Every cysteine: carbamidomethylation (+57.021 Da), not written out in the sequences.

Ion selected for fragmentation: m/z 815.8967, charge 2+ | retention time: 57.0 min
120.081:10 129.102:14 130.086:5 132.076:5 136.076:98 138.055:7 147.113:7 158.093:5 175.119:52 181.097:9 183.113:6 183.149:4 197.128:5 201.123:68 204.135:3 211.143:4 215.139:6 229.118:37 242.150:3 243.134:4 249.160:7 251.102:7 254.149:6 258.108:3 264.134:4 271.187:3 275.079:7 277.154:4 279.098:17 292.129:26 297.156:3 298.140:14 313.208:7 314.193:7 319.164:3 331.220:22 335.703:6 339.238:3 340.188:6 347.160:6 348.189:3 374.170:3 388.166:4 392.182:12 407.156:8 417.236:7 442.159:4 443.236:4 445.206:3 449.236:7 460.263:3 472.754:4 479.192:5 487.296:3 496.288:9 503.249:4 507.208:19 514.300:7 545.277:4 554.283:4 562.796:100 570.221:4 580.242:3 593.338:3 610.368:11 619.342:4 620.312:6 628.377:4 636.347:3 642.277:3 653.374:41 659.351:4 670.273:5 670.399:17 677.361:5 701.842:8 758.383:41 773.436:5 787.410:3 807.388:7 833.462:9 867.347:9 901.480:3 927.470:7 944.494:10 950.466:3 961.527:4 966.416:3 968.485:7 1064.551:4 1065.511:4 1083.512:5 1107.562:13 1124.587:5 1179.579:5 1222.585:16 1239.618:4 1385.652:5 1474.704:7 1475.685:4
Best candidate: DLYDYQYPIERR, 0.99
Molecular formula: C74H107N19O23
Mass error: +0.1 ppm
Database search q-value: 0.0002
Peak assignments: 175.119 (y1) | 331.220 (y2) | 460.263 (y3) | 670.399 (y5) | 833.462 (y6) | 417.236 (y6 2+) | 961.527 (y7) | 1124.587 (y8) | 562.796 (y8 2+) | 1239.618 (y9) | 620.312 (y9 2+) | 701.842 (y10 2+) | 758.383 (y11 2+) | 229.118 (b2) | 392.182 (b3) | 507.208 (b4) | 670.273 (b5) | 158.093 (y1-NH3) | 313.208 (y2-H2O) | 314.193 (y2-NH3) | 443.236 (y3-NH3) | 653.374 (y5-NH3) | 944.494 (y7-NH3) | 472.754 (y7-NH3 2+) | 1107.562 (y8-NH3) | 554.283 (y8-NH3 2+) | 1222.585 (y9-NH3) | 1385.652 (y10-NH3) | 374.170 (b3-H2O) | 201.123 (a2) | 642.277 (a5) | 807.388 (p-NH3 2+) | 183.149 (internal PI-CO) | 211.143 (internal PI) | 215.139 (internal IE-CO) | 243.134 (internal IE) | 249.160 (internal LY-CO) | 251.102 (internal YD-CO) | 264.134 (internal YQ-CO) | 277.154 (internal LY) | 279.098 (internal YD) | 292.129 (internal YQ) | 340.188 (internal PIE) | 407.156 (internal DYQ) | 442.159 (internal YDY) | 496.288 (internal PIER) | 503.249 (internal YPIE) | 570.221 (internal YDYQ) | 136.076 (immonium Y)

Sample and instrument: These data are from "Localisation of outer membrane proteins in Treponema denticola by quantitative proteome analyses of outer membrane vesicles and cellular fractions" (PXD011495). Sample origin: Treponema denticola ATCC 35405. The proteins had been digested by trypsin. MS used: Q Exactive.